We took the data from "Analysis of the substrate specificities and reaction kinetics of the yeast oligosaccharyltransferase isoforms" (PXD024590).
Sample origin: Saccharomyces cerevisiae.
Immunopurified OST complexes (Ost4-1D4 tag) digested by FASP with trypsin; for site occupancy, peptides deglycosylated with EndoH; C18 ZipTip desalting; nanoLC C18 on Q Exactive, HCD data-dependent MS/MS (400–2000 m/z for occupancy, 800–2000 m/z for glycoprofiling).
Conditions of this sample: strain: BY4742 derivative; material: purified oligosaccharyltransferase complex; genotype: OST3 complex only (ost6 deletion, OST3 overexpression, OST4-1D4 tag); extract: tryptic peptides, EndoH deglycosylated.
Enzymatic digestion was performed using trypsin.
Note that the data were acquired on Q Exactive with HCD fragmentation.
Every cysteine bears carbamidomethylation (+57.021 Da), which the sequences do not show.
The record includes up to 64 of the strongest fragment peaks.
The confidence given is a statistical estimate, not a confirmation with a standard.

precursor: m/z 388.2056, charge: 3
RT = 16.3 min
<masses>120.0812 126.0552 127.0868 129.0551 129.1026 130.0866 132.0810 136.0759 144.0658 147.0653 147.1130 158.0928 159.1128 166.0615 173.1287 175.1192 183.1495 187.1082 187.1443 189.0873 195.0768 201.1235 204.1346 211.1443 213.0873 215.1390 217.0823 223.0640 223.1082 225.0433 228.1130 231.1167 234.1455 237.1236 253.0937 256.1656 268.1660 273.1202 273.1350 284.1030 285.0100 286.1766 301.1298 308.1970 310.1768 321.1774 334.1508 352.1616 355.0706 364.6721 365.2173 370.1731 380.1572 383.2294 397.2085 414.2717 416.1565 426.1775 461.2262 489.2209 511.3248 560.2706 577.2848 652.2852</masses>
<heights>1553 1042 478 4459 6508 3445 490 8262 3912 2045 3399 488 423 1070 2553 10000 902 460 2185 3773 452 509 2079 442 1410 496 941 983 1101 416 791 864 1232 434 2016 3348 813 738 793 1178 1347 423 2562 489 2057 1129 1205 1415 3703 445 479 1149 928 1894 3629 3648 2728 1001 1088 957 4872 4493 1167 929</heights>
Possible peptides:
* YHDVHPPLGK: 0.99
Calculated monoisotopic mass: 1161.5931 Da; Neutral mass: 1161.595 Da
Fragment ions: 129.1026 -> y1-H2O, 130.0866 -> y1-NH3, 136.0759 -> immonium Y, 147.1130 -> y1, 159.1128 -> y3^2, 187.1082 -> y2-NH3, 204.1346 -> y2, 256.1656 -> y5^2, 268.1660 -> int(PLG), 273.1350 -> a2, 301.1298 -> b2, 308.1970 -> int(PPL), 352.1616 -> int(HDV), 365.2173 -> int(PPLG), 414.2717 -> y4, 416.1565 -> b3, 489.2209 -> int(HDVH), 511.3248 -> y5, 652.2852 -> b5